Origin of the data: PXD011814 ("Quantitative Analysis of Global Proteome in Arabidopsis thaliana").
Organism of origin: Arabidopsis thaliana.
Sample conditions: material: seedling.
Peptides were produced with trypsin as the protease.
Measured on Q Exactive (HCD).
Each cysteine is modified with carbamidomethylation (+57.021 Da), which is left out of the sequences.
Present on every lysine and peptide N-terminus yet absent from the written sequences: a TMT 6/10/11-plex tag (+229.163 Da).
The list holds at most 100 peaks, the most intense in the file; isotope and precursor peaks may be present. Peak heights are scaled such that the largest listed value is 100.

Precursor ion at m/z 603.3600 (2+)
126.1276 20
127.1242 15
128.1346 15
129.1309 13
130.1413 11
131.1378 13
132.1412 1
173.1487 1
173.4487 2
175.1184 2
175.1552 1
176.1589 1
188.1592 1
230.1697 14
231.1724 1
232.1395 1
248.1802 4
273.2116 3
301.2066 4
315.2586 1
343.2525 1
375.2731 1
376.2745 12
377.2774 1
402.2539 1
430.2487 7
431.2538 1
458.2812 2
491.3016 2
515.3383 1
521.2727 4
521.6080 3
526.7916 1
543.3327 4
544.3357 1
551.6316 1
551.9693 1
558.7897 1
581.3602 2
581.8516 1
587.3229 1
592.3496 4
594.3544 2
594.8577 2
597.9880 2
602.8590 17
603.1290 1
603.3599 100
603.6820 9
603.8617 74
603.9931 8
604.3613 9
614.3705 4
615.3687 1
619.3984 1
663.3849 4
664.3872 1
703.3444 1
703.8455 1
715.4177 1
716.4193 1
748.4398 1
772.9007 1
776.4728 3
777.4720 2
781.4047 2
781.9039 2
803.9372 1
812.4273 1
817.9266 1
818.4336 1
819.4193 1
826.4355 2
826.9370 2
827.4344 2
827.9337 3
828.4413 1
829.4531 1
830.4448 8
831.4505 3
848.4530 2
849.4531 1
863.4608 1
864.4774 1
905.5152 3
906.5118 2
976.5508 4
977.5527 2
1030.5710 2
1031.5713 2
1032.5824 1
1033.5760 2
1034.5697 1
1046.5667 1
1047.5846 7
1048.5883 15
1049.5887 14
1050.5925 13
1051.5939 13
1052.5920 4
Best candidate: AELATDK
Match confidence: confident
Could also be: none
Modified residues: only the fixed ones
Mass error: -1.2 ppm
Share of listed intensity explained: 68%
Species: Arabidopsis thaliana
Order not shown by the fragments: none
Peak identities:
- y1, 376.2745
- y2, 491.3016
- y3, 592.3496
- y4, 663.3849
- y5, 776.4728
- y6, 905.5152
- b1, 301.2066
- b2, 430.2487
- b3, 543.3327
- b4, 614.3705
- b5, 715.4177
- b6, 830.4448
- b6-H2O, 812.4273
- a1, 273.2116
- a2, 402.2539
- a3, 515.3383
- precursor-H2O++, 594.3544
- precursor++, 603.3599
- intact tag, 230.1697
- reporter, 126.1276
- reporter, 127.1242
- reporter, 128.1346
- reporter, 129.1309
- reporter, 130.1413
- reporter, 131.1378
- reporter iso1, 132.1412
- intact tag iso1, 231.1724
- y1 iso1, 377.2774
- b2 iso1, 431.2538
- b3 iso1, 544.3357
- precursor-H2O++ iso1, 594.8577
- precursor++ iso1, 603.8617
- precursor++ iso2, 604.3613
- b4 iso1, 615.3687
- y4 iso1, 664.3872
- b5 iso1, 716.4193
- y5 iso1, 777.4720
- b6 iso1, 831.4505
- y6 iso1, 906.5118